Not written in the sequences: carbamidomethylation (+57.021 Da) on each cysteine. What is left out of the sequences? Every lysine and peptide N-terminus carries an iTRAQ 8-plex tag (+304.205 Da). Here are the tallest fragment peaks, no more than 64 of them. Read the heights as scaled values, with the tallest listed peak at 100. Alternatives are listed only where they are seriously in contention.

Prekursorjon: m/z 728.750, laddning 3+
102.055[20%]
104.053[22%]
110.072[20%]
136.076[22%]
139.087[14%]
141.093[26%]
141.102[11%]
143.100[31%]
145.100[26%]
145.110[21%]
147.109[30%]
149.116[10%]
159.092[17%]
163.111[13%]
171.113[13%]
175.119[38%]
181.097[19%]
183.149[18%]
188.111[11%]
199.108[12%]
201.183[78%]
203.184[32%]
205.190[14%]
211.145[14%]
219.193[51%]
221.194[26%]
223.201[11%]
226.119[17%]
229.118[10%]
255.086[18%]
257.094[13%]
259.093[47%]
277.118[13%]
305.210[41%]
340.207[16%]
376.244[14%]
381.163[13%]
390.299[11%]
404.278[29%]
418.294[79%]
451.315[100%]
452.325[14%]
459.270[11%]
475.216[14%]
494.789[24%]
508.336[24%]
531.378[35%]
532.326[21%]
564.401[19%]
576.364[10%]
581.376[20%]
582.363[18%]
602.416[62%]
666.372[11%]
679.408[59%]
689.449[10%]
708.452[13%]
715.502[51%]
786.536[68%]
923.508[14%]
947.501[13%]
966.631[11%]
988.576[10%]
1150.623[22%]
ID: ILALAPTFEMNPMK (firm)
Modified residues: only the fixed ones; Calculated mass: 2183.2308 Da; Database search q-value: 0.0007; Protein: Contactin-1 (CNTN1, Q12860); Position in protein: 408-421; Taxon: Homo sapiens; Stretches of unproven order: P6-N11, P12-M13
Fragment matches: 102.055 -> immonium E, 104.053 -> immonium M, 305.210 -> intact tag, 340.207 -> y3²⁺, 390.299 -> a1, 418.294 -> b1, 451.315 -> y1, 475.216 -> int(PTFE), 531.378 -> b2, 602.416 -> b3, 679.408 -> y3, 715.502 -> b4, 786.536 -> b5, 966.631 -> b7-H2O

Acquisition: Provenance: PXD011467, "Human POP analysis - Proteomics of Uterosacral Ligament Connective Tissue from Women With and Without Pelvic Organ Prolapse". Organism: Homo sapiens. The sample: material: uterosacral ligament connective tissue. Peptides were generated by digestion with trypsin. Spectra from Q Exactive.